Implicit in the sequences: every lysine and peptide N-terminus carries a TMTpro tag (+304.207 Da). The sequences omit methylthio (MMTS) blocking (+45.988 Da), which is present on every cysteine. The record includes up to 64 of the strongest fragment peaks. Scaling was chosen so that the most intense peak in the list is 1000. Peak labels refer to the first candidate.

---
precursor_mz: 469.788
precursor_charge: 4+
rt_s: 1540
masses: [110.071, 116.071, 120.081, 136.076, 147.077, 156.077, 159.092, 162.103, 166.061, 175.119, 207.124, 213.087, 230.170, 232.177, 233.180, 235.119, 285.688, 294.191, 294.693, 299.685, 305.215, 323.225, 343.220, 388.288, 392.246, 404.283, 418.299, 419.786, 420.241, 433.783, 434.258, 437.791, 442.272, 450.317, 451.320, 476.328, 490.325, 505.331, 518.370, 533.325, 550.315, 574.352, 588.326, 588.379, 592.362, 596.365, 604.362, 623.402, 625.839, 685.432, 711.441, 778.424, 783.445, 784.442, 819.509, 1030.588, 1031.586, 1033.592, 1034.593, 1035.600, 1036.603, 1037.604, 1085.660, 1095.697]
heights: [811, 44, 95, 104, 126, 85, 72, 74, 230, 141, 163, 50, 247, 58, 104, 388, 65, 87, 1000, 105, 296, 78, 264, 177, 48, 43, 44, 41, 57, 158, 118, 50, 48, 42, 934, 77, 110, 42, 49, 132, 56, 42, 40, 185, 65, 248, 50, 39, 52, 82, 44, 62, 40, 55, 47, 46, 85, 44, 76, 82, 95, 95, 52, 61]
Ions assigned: 110.071: immonium H, 207.124: internal-PH-CO, 213.087: internal-PD, 235.119: internal-PH, 294.693: y2²⁺, 305.215: tag ion, 343.220: y3²⁺, 433.783: b2²⁺, 434.258: b1, 451.320: y1, 490.325: b3²⁺, 588.379: y2, 596.365: b5²⁺, 685.432: y3
Best hit: EKIPDPHK
How sure: firm
Modified residues: only the fixed ones; Elemental formula: C67[13C]21H145N15[15N]6O22; Monoisotopic mass: 1875.1400 Da; Matched intensity: 56%; Cleavages seen: 6 of 7; Species: Homo sapiens; Stretches of unproven order: P4-D5

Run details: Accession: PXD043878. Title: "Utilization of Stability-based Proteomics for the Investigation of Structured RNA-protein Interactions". The sample was sourced from Homo sapiens. Sample conditions: strain: LNCaP; material: nuclear lysate. The peptides result from digestion with trypsin. MS/MS on Orbitrap Exploris 480, fragmentation by HCD.